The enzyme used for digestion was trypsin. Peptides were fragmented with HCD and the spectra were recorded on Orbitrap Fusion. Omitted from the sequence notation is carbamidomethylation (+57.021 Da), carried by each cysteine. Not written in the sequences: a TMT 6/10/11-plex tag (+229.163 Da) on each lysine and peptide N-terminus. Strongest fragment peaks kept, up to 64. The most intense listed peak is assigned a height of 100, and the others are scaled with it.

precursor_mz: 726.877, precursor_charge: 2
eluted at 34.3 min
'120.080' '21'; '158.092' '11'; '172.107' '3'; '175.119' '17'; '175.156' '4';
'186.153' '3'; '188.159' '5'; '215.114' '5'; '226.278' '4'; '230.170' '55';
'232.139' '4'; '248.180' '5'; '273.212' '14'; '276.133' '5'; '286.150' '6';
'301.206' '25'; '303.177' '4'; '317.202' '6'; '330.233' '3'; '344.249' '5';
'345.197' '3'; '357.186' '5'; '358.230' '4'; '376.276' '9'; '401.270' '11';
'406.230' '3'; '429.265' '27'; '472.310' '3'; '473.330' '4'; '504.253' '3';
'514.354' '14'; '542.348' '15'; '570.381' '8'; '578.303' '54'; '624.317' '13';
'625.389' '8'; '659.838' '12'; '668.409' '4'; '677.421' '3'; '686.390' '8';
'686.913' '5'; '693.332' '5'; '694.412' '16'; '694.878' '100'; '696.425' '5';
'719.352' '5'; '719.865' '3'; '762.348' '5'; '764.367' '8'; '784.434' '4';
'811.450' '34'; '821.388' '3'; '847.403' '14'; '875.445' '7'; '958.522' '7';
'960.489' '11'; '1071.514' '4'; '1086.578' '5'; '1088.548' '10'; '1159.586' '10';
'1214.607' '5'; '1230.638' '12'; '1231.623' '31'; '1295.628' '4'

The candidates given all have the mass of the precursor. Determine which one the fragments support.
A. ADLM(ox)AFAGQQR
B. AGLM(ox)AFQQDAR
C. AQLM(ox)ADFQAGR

AQLM(ox)ADFQAGR, choice C. For the b and y ions, the match counts are 3 for A, 4 for B and 10 for C.

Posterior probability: 0.99
Peak annotations: imm F = 120.080; y1-NH3 = 158.092; y1 = 175.119; y2-NH3 = 215.114; intact tag = 230.170; y2 = 232.139; a1 = 273.212; y3-NH3 = 286.150; b1 = 301.206; y3 = 303.177; a2 = 401.270; b2 = 429.265; a3 = 514.354; b3 = 542.348; y5 = 578.303; b4-CH4SO = 625.389; y6 = 693.332; precursor-CH4SO^2 = 694.878; b5-CH4SO = 696.425; y7 = 764.367; b6-CH4SO = 811.450; y8-CH4SO = 847.403; b6 = 875.445; b7-CH4SO = 958.522; y9-CH4SO = 960.489; b8-CH4SO = 1086.578; y10-CH4SO = 1088.548